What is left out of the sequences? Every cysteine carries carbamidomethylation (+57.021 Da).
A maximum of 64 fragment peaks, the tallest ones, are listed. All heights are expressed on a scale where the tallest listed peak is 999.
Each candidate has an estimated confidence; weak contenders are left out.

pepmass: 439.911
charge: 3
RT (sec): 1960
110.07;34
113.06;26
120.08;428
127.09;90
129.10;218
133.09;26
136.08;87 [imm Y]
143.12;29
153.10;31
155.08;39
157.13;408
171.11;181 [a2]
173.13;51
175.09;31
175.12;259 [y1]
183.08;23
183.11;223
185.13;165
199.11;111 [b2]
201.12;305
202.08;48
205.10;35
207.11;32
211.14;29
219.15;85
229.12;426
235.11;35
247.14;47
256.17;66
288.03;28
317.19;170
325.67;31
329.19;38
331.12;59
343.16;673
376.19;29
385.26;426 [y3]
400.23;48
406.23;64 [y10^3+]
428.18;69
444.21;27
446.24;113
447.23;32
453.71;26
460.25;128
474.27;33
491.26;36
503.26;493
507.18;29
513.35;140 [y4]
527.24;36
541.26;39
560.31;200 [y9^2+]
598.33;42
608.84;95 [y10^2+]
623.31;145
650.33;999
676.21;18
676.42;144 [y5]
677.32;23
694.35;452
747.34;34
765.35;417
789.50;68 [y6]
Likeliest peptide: TPSNELYKPLR (90%)
Mods: none; Formula: C59H96N16O18; Theoretical neutral mass: 1316.7089 Da; Intensity explained: 20%; Bond coverage: 7 of 10

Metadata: Biological source: Homo sapiens. Ion dissociation was performed by HCD.